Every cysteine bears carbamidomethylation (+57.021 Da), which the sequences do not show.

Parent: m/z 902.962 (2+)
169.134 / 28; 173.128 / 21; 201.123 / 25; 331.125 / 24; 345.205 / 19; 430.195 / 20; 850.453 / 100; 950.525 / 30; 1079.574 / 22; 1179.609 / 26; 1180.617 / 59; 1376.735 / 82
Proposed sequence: VTNDPVTEVPTTTTTTK
Probability: 0.90
Modified residues: none
Formula: C76H129N19O31
Calculated mass: 1803.9102 Da
Cleavages seen: 4 of 16
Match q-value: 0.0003
Precursor neutral mass: 1803.909 Da
Residues the ladder does not order: V1-T2, N3-D4, P5-V6, T7-V9, P10-K17
Assignments:
ion	m/z
y8	850.453
y11 +TEV	1179.609
b2 +VT	201.123
b4 +ND	430.195
a2	173.128
internal-TND	331.125

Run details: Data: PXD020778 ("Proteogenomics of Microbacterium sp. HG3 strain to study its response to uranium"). Source species: Microbacterium sp. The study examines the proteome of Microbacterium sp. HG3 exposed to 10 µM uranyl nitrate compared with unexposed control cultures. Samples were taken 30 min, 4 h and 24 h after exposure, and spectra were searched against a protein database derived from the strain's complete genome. Experimental condition: strain: HG3. Digestion was done with trypsin. Spectrometer: Q Exactive HF.